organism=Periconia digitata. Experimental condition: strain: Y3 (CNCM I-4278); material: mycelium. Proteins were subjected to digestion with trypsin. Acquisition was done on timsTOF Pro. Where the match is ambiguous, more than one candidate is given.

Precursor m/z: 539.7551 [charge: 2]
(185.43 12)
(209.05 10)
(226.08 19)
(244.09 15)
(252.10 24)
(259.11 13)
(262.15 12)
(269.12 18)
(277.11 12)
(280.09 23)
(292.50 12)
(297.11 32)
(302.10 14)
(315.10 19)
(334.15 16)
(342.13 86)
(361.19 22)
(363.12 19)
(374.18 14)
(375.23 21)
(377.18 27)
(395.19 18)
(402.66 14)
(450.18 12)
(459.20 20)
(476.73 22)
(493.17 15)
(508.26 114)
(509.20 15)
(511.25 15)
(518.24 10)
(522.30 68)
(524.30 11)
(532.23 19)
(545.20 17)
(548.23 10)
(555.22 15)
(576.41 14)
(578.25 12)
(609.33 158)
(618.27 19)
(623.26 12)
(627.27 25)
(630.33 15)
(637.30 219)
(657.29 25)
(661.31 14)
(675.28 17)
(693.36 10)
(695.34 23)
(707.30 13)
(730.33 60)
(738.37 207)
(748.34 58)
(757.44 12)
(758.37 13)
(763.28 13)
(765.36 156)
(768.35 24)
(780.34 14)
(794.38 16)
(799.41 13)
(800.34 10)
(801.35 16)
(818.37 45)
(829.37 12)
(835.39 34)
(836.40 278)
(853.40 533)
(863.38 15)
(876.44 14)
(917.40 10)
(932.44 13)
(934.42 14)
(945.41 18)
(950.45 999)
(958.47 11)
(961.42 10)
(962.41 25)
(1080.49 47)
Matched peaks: y2 +SR at 262.15 | y3 +L at 375.23 | y4 +F at 522.30 | y5 +S at 609.33 | y6 +E at 738.37 | y7 +D at 853.40 | y8 +P at 950.45 | y9 2+ +A at 511.25 | y7-H2O at 835.39 | y8-H2O at 932.44 | PDE internal at 342.13
Proposed peptides:
#1 GAPDESFLSR: very high, 99%
PTMs: none
Calculated mass: 1077.5091 Da
Error: -12.5 ppm
Intensity explained: 52%
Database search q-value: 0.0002
Protein: Mucin-7 (PDIGIT_LOCUS8812, A0A9W4UIQ4)
Protein positions: 451-460
Species: Periconia digitata
Likely co-fragmented peptide: ENAQEFWR (2+, m/z 540.24): y3 at 508.26 | y4 at 637.30 | y5 at 765.36 | y6 at 836.40